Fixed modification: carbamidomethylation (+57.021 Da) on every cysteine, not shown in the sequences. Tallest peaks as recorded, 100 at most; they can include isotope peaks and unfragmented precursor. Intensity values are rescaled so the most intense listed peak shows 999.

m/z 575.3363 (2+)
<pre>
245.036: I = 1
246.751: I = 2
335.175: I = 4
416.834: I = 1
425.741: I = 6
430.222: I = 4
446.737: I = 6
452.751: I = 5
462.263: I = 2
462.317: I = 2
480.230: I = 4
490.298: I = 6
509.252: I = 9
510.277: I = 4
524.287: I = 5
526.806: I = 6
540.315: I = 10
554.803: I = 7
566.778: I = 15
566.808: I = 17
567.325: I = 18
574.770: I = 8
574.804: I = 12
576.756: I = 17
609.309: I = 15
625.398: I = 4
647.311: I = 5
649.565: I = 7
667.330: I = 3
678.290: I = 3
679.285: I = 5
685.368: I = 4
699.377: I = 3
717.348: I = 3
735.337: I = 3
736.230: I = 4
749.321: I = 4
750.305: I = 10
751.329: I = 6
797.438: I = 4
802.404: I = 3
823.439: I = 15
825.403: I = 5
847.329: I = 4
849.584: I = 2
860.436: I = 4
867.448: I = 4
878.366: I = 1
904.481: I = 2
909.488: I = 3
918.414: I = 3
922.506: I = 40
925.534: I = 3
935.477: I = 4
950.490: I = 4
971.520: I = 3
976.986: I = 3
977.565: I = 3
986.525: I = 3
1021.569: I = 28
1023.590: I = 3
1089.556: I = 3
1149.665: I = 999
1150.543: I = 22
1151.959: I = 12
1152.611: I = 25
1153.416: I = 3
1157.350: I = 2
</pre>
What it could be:
1) KVVK(hib)TMTTR	0.40
Measured neutral mass: 1148.658 Da
Peak identities: y5 = 609.309, y6 = 823.439, y7 = 922.506, y8 = 1021.569, y7-H2O = 904.481, y7-H2O²⁺ = 452.751, b5-NH3 = 625.398, parent = 1149.665

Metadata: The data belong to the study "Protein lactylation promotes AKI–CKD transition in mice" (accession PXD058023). Sample origin: Mus musculus. Conditions of this sample: material: kidney. Digestion protease: trypsin. Acquisition was done on timsTOF Pro. Note that fragments of known charge are reported as if singly charged.